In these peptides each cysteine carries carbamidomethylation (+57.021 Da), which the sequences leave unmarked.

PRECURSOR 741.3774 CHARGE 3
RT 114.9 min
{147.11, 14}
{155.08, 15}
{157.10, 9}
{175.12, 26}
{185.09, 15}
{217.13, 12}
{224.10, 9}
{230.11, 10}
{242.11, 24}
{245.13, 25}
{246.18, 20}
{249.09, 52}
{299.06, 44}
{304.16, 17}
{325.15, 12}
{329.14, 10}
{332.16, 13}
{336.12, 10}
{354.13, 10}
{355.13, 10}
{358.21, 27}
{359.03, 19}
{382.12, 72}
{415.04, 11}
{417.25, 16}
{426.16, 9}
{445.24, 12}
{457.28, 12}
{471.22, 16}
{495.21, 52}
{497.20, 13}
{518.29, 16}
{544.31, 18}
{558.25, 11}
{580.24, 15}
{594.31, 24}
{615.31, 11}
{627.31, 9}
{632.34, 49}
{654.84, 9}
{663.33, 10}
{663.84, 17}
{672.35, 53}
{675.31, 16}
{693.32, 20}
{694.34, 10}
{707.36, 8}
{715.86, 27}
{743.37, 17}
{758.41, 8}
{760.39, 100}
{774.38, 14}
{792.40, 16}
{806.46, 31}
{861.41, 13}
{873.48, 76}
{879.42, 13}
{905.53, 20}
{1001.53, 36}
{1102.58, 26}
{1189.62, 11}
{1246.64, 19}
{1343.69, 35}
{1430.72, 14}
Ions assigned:
175.12  y1+
304.16  y2+
417.25  y3+
518.29  y4+
632.34  y5+
760.39  y6+
873.48  y7+
1001.53  y8+
1102.58  y9+
1189.62  y10+
1246.64  y11+
1343.69  y12+
672.35  y12++
1430.72  y13+
715.86  y13++
249.09  b2+
336.12  b3+
580.24  b5+
693.32  b6+
792.40  b7+
879.42  b8+
615.31  y5-NH3+
743.37  y6-NH3+
663.33  y12-H2O++
663.84  y12-NH3++
185.09  b2-CH4SO+
675.31  b6-H2O+
774.38  b7-H2O+
861.41  b8-H2O+
155.08  internal PG
217.13  internal PF-CO
224.10  internal SPG-H2O
230.11  internal TQ
242.11  internal SPG
245.13  internal PF
329.14  internal SPGS
332.16  internal SPF
358.21  internal PFL
445.24  internal SPFL
457.28  internal PFLV
471.22  internal PGSTQ
544.31  internal PFLVS
Match: M[Oxidation]TSPFLVSPGSTQIQNTIER - 99%
PTMs: oxidation on M1; Molecular formula: C95H156N26O33S; Calculated mass: 2221.1049 Da; Error: +2.5 ppm; Share of listed intensity explained: 69%; Source protein: Aconitate hydratase A (B9G79_05435, A0A1Z3N6I1); Taxon: Bdellovibrio bacteriovorus; Precursor neutral mass: 2221.110 Da; Order not shown by the fragments: M1-T2, P4-F5

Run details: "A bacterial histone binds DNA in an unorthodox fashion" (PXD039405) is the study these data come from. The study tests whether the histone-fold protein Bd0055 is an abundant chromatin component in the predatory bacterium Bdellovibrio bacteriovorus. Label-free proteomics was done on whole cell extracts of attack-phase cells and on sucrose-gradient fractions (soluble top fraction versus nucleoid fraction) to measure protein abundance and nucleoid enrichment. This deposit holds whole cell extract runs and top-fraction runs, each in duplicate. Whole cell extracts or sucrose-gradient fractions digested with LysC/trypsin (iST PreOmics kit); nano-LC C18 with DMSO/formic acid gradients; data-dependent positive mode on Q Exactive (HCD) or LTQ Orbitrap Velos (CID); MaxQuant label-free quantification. The sample: organism: Bdellovibrio bacteriovorus; material: cells; extract: whole cell extract; method: Q Exactive, HCD, 120 min gradient. Proteolysis: trypsin. The method of fragmentation was HCD.